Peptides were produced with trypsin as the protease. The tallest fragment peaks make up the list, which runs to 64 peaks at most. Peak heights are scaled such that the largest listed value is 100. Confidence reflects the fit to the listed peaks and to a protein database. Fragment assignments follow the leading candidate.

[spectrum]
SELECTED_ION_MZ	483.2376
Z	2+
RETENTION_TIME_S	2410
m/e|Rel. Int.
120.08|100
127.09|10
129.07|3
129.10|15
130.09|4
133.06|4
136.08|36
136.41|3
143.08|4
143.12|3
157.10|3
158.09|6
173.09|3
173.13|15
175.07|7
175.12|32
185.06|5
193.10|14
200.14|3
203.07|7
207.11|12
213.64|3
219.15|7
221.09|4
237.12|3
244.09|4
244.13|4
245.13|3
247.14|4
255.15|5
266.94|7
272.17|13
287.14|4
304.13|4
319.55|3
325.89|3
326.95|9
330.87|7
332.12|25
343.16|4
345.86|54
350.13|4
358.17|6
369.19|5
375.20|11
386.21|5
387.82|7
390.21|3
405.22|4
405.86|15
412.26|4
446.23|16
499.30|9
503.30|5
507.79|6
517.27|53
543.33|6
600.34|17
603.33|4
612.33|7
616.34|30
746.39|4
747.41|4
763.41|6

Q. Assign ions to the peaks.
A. 175.12 = y1 +R, 375.20 = y3 +AE, 446.23 = y4 +A, 517.27 = y5 +A, 616.34 = y6 +V, 763.41 = y7 +F, 203.07 = b2 +DS, 350.13 = b3 +F, 158.09 = y1-NH3, 287.14 = y2-NH3, 358.17 = y3-NH3, 185.06 = b2-H2O, 332.12 = b3-H2O, 175.07 = a2, 143.08 = int AA, 219.15 = int FV-CO, 247.14 = int FV, 343.16 = int AAAE, 120.08 = Imm-F

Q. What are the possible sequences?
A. DSFVAAAER (0.99)
Probable second peptide in the scan: AGSFTINPR (2+, m/z 481.76): 129.07 = b2, 272.17 = y2, 386.21 = y3, 499.30 = y4, 600.34 = y5, 747.41 = y6